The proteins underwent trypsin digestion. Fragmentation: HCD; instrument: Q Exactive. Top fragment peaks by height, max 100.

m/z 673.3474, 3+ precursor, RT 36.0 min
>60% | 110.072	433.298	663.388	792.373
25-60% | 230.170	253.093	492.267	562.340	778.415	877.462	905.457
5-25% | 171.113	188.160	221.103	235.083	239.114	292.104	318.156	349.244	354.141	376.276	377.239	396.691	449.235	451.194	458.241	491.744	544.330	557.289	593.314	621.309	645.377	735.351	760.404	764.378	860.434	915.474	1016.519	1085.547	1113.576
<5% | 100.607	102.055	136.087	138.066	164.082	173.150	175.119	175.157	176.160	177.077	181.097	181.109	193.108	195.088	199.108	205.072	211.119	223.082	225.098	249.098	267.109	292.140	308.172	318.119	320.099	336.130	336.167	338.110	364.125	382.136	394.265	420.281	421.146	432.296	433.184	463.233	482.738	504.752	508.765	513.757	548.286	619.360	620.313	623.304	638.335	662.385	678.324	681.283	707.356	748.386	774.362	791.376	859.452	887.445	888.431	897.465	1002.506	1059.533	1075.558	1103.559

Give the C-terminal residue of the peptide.
K, lysine.

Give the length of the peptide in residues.
Peptide length = 14 residues.

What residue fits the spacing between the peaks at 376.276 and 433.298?
The two peaks differ by 57.022; this matches glycine (G), residue mass 57.021.

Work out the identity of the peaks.
y1 +K(+229.16) at 376.28; y2 +G at 433.30; y3 +E at 562.34; y4 +T at 663.39; y5 +D at 778.42; y6 +H at 915.47; y6++ at 458.24; y7 +T at 1016.52; y7++ at 508.77; y8 +P at 1113.58; y8++ at 557.29; b1 +(+229.16)-F at 377.24; b2 +D at 492.27; b3 +E at 621.31; b4 +N at 735.35; b5 +G at 792.37; b6 +L at 905.46; b7 +P at 1002.51; b8 +T at 1103.56; b10++ +HD at 678.32; y3-H2O at 544.33; y4-H2O at 645.38; y5-H2O at 760.40; y6-H2O at 897.47; y6-H2O++ at 449.24; y8-H2O++ at 548.29; b5-H2O at 774.36; b6-H2O at 887.45; b6-NH3 at 888.43; b8-H2O at 1085.55; a1 at 349.24; a3 at 593.31; a4 at 707.36; a5 at 764.38; a6 at 877.46; a8 at 1075.56; int. GL at 171.11; int. PT-H2O at 181.10; int. PT at 199.11; int. TH-CO at 211.12; int. TH-H2O at 221.10; int. HD-CO at 225.10; int. TH at 239.11; int. HD at 253.09; int. PTH-H2O at 318.16; int. THD-H2O at 336.13; int. PTH at 336.17; int. THD at 354.14; int. PTHD at 451.19; int. PTHDTE at 681.28; immonium E at 102.06; immonium H at 110.07; intact tag at 230.17

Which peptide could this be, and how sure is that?
(+229.16)-FDENGLPTHDTEGK(+229.16)
Estimated confidence: 0.99
Runners-up: -

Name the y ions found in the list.
y1, y2, y3, y4, y5, y6, y7 and y8.

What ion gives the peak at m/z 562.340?
m/z 562.340 is identified as y3, representing the last 3 residues (EGK), charge 1+.

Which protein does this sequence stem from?
Cysteine--tRNA ligase, cytoplasmic (Cars1, Q9ER72), residues 784 to 797.